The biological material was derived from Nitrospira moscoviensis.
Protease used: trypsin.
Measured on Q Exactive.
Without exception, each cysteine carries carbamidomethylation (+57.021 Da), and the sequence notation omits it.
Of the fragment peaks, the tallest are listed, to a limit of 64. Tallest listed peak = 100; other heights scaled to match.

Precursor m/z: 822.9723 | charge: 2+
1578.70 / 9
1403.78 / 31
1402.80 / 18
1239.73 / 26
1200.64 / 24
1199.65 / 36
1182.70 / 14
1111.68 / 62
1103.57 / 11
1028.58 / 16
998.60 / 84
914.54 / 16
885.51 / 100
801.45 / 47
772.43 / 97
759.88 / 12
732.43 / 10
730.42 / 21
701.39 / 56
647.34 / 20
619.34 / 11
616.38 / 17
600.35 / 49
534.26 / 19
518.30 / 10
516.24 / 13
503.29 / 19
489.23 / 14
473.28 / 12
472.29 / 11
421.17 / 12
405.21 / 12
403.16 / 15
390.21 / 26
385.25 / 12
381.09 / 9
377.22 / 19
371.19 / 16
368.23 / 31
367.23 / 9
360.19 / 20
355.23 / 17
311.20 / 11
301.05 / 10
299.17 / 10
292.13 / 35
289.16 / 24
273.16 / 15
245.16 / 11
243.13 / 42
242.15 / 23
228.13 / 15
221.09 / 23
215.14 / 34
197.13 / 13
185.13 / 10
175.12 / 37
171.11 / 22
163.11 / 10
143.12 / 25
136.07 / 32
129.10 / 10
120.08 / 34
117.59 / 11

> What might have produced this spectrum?
LEYGALLLATGASPIR [fairly high, 90%]

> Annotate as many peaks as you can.
immonium Y 136.07
y1 175.12
internal AL 185.13
a2 215.14
internal YG 221.09
b2 243.13
internal YGA 292.13
internal GALL 355.23
y3-NH3 368.23
y3 385.25
internal YGAL 405.21
internal EYGA 421.17
y4 472.29
b5-H2O 516.24
b5 534.26
y6 600.35
a6 619.34
b6 647.34
y7 701.39
y8 772.43
y9 885.51
y10 998.60
y11 1111.68
y12 1182.70
y13 1239.73
y14 1402.80
Likely also present: AVAGFGNNLANILTGGR, charge 2, m/z 822.94; its peaks: b2 171.11, b3 242.15, y3 289.16, b4 299.17, y4 390.21, y5 503.29, y6 616.38, y7 730.42, y8 801.45, y9 914.54, y10 1028.58